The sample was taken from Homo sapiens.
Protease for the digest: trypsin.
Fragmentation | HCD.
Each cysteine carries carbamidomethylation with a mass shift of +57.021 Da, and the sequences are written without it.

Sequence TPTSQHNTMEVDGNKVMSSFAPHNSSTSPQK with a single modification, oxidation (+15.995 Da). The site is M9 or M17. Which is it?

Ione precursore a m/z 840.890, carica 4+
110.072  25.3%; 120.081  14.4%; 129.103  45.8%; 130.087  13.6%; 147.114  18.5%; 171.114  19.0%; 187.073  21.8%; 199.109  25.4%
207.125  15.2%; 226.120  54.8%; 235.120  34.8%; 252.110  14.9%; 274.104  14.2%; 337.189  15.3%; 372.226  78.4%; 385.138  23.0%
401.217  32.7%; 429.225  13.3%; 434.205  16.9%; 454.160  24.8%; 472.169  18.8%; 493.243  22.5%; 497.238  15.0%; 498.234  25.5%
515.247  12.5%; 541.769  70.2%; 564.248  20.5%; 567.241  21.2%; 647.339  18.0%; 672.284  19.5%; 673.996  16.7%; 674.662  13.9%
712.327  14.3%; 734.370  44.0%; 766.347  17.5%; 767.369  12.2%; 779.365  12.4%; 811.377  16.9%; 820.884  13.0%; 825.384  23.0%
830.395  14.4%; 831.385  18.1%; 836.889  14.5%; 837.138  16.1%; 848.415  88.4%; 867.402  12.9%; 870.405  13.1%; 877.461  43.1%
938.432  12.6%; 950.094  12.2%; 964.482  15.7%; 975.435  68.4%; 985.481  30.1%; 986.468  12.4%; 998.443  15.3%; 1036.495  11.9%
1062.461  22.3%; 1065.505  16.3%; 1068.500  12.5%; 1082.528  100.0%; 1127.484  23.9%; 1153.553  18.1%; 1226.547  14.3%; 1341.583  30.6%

The modified site is M17, giving TPTSQHNTMEVDGNKVM[Oxidation]SSFAPHNSSTSPQK. It is M17, and not M9, that fits b10++ at 564.248, b10+ at 1127.484 and b12+ at 1341.583.

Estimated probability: 0.99
Ion assignments: H immonium = 110.072, F immonium = 120.081, y1-H2O+ = 129.103, y1-NH3+ = 130.087, y1+ = 147.114, a2+ = 171.114, b2+ = 199.109, PH-CO internal = 207.125, PQ internal = 226.120, PH internal = 235.120, HN internal = 252.110, y3+ = 372.226, b8++ = 434.205, y9++ = 493.243, b5-H2O+ = 497.238, b5+ = 515.247, y10++ = 541.769, b10++ = 564.248, y6+ = 647.339, y19+++ = 673.996, y20+++ = 712.327, y7+ = 734.370, b7+ = 766.347, y15++ = 811.377, b15++ = 820.884, y8-H2O+ = 830.395, y8-NH3+ = 831.385, y8+ = 848.415, b8+ = 867.402, b16++ = 870.405, y9+ = 985.481, b9+ = 998.443, y10-NH3+ = 1065.505, y10+ = 1082.528, b10+ = 1127.484, y11+ = 1153.553, b11+ = 1226.547, b12+ = 1341.583